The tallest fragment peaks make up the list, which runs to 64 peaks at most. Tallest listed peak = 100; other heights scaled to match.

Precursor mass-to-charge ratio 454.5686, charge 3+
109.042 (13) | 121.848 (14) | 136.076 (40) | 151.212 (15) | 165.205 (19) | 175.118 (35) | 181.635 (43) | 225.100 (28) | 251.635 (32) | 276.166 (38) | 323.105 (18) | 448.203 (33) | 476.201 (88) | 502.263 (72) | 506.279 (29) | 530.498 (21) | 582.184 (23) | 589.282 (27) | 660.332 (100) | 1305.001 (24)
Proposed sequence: SHNHILSAPETR 99%
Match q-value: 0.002
Annotation:
109.042 (13) "none" | 121.848 (14) "none" | 136.076 (40) "none" | 151.212 (15) "none" | 165.205 (19) "none" | 175.118 (35) "y1" | 181.635 (43) "none" | 225.100 (28) "b2" | 251.635 (32) "y4²⁺" | 276.166 (38) "y2" | 323.105 (18) "none" | 448.203 (33) "a4" | 476.201 (88) "b4" | 502.263 (72) "y4" | 506.279 (29) "none" | 530.498 (21) "none" | 582.184 (23) "none" | 589.282 (27) "b5" | 660.332 (100) "y6" | 1305.001 (24) "none"

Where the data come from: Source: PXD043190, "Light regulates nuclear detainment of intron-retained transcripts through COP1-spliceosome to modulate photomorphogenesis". Sample origin: Arabidopsis thaliana. The study asks how light and the E3 ligase COP1 control intron retention and nuclear detainment of intron-retained transcripts through the spliceosome during Arabidopsis seedling photomorphogenesis. For this proteomics part, tagged dominant cop1-6 suppressor proteins (DCS1–DCS6) were immunoprecipitated from overexpression lines, and co-purified proteins were identified to define the DCS interactomes and their links to the spliceosome. Sample details: genotype: DCS3 overexpression (HA tag); treatment: immunoprecipitation bait DCS3 (HA tag). The proteins had been digested by trypsin. Instrument: Orbitrap Fusion; fragmentation: HCD.